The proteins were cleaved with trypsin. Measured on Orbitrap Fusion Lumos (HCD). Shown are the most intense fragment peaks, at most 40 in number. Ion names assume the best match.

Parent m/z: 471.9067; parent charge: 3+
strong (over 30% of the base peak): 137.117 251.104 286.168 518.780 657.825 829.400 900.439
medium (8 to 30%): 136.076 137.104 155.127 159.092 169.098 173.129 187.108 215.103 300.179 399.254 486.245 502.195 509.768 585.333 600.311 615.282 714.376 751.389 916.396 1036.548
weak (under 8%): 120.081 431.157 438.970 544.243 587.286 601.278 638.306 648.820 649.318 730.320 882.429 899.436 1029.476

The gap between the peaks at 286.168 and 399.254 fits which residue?
Between the peaks lies a gap of 113.086, matching leucine or isoleucine (L/I), for which the residue mass is 113.084.

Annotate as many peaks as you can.
155.13	y1
286.17	y2
399.25	y3
585.33	y4
714.38	y5
829.40	y6
900.44	y7
1036.55	y8
518.78	y8^2
600.31	y9^2
657.83	y10^2
215.10	b2
137.12	y1-18
882.43	y7-18
509.77	y8-18^2
648.82	y10-18^2
187.11	a2
300.18	internal-YK[Label:13C(6)15N(2)]
431.16	internal-DEW
486.25	internal-DYK[Label:13C(6)15N(2)]A
502.20	internal-ADEW
544.24	internal-DEWL
136.08	imm Y
159.09	imm W
649.32	y10-18^2 iso1

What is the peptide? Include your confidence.
#1 VDYK[Label:13C(6)15N(2)]ADEWLMK[Label:13C(6)15N(2)]: almost certain

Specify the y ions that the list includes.
y1, y2, y3, y4, y5, y6, y7, y8, y9 and y10.

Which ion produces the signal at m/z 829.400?
mz=829.400; ion=y6; description=the last 6 residues (DEWLMK), charge 1+